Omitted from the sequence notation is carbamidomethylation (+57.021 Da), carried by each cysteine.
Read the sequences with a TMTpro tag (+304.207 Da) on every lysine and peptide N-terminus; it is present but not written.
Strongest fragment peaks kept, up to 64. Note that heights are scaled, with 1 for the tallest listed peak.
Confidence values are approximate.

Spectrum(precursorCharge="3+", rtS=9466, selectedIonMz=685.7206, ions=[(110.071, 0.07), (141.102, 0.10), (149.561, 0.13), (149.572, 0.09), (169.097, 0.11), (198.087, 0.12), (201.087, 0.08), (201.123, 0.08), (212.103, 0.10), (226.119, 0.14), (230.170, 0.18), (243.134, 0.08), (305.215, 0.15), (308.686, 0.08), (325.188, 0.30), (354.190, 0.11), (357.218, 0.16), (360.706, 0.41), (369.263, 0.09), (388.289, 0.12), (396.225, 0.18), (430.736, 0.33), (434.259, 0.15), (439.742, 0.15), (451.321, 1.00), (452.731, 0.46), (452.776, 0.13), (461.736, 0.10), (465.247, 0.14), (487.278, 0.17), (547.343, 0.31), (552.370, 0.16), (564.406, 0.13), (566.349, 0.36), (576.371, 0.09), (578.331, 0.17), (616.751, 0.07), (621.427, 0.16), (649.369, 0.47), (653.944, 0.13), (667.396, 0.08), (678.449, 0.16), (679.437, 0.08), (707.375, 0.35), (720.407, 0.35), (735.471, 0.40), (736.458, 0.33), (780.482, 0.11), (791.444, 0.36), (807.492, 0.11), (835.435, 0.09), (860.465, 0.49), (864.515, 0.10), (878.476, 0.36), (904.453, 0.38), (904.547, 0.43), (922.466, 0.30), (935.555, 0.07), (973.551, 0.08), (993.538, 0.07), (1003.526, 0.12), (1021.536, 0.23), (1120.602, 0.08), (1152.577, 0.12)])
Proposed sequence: CLAAASLEAEGGGLK
Chance of being right: 0.99
PTMs: only the fixed ones
Precursor error: +3.5 ppm
Matched intensity: 36%
Cleavages seen: 13 of 14
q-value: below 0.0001
Organism: Mus musculus
Order not shown by the fragments: L7-E8
Fragment matches: y1 = 451.321, y2 = 564.406, y3 = 621.427, y4 = 678.449, y5 = 735.471, y6 = 864.515, y7 = 935.555, b1 = 465.247, b2 = 578.331, b3 = 649.369, b4 = 720.407, b5 = 791.444, b6 = 878.476, b8 = 1120.602, b6-H2O = 860.465, b7-H2O = 973.551, tag ion = 305.215
Likely also present: ELCQSVMPAGIDK (3+), giving b2 = 547.343, y2 = 566.349, y3 = 679.437, b3 = 707.375, y4 = 736.458, y5 = 807.492, b4 = 835.435, y6 = 904.547, b5 = 922.466, b6 = 1021.536, b7 = 1152.577

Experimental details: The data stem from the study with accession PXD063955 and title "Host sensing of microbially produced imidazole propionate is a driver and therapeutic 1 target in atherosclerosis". Source species: Mus musculus. The proteins underwent trypsin digestion. Acquisition details: instrument Orbitrap Fusion, fragmentation HCD.